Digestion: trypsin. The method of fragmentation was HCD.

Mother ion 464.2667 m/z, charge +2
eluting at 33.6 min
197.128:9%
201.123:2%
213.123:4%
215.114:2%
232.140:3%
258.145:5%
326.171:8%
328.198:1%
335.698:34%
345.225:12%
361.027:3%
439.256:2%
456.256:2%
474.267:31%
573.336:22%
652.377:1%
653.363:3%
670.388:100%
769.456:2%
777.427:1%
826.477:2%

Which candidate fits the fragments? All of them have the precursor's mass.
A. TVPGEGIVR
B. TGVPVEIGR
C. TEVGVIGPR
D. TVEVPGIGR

B fits best. Number of matched b and y ions: 3 for A, 9 for B, 1 for C and 4 for D.

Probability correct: 99%
Fragment assignments:
670.39 → y6
335.70 → y6++
474.27 → y4
573.34 → y5
345.23 → y3
197.13 → int. VP
326.17 → int. PVE
258.15 → b3
232.14 → y2
653.36 → y6-NH3
456.26 → y4-H2O
215.11 → y2-NH3
826.48 → y8
439.26 → int. PVEI
769.46 → y7
652.38 → y6-H2O
328.20 → y3-NH3